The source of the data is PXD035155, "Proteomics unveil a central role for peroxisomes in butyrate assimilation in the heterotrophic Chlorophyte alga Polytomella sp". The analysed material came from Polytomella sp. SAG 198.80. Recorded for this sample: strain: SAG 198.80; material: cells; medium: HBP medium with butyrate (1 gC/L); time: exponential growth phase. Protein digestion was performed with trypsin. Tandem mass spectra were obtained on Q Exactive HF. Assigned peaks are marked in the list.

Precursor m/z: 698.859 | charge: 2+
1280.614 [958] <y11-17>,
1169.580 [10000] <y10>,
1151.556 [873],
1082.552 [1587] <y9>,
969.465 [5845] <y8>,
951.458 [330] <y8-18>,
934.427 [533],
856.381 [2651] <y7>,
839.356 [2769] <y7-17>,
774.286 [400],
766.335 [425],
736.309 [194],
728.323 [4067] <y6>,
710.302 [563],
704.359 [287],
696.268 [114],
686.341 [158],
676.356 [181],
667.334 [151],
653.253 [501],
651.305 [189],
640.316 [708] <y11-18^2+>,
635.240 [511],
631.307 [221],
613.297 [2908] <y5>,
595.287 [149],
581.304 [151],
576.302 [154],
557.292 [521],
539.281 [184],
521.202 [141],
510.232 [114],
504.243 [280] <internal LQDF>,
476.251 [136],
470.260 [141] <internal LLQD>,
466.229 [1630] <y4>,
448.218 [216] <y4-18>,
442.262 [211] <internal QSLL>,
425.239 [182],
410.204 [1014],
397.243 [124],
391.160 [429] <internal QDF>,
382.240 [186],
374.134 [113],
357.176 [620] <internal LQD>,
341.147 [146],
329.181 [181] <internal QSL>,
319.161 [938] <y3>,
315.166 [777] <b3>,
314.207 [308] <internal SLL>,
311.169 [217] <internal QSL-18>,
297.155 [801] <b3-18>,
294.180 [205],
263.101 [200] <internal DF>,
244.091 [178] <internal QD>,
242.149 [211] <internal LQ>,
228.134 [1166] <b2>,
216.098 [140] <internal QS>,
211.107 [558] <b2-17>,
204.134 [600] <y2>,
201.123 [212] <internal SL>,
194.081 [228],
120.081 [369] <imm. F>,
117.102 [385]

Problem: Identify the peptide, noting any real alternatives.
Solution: VQSLLQDFFN(+0.98)GK, probability 99%

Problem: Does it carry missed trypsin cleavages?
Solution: Missed sites: 0.

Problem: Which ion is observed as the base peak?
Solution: m/z 1169.580: y10, the last 10 residues (SLLQDFFNGK), charge 1+.

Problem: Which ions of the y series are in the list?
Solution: y2, y3, y4, y5, y6, y7, y8, y9 and y10.